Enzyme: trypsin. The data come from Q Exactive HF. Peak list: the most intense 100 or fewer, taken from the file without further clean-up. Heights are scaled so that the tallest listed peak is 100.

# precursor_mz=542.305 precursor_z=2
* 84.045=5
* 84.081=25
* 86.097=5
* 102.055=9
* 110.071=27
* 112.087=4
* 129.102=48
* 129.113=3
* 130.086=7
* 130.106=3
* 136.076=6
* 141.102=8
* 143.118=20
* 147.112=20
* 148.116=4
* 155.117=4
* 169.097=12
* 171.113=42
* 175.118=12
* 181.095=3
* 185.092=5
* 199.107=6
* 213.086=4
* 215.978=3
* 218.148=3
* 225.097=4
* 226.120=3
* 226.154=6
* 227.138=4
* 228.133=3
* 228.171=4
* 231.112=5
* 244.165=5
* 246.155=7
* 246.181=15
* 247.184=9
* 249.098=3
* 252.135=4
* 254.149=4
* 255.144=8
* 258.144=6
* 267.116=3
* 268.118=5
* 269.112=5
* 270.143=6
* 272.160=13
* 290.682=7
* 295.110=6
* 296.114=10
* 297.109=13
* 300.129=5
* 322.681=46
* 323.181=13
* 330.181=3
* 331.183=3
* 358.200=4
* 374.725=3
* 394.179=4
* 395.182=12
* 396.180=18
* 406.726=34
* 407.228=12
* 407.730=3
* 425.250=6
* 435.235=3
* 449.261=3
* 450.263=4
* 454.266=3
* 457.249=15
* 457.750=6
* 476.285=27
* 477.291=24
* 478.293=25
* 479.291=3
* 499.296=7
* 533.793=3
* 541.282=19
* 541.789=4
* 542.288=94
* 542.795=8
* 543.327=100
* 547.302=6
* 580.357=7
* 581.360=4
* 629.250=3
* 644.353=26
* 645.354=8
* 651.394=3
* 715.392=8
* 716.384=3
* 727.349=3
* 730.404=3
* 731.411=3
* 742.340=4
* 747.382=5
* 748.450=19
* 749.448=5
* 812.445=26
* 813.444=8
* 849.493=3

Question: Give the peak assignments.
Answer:
84.08 K-NH3 immonium
112.09 R-NH3 immonium
129.11 R immonium
143.12 a2
171.11 b2
175.12 y1
244.17 a3
252.14 TPA-H2O internal
254.15 b3-H2O
270.14 TPA internal
272.16 b3
290.68 y5-CH4SO 2+
322.68 y5 2+
323.18 y5 2+ isotope
358.20 y6 2+
374.73 y7-CH4SO 2+
406.73 y7 2+
407.23 y7 2+ isotope
407.73 y7 2+ 2nd isotope
425.25 y8-CH4SO 2+
457.25 y8 2+
457.75 y8 2+ isotope
533.79 precursor-NH3 2+
547.30 y4
580.36 y5-CH4SO
581.36 y5-CH4SO isotope
644.35 y5
645.35 y5 isotope
651.39 y6-CH4SO
715.39 y6
748.45 y7-CH4SO
749.45 y7-CH4SO isotope
812.45 y7
813.44 y7 isotope
849.49 y8-CH4SO

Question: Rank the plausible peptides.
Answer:
  AVTPAPPM(+15.99)KR - firm, 99%

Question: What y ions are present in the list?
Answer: y1, y4, y5, y6, y7 and y8.

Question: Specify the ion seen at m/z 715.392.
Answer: Ion y6 is the peak at m/z 715.392: the last 6 residues (APPMKR), charge 1+.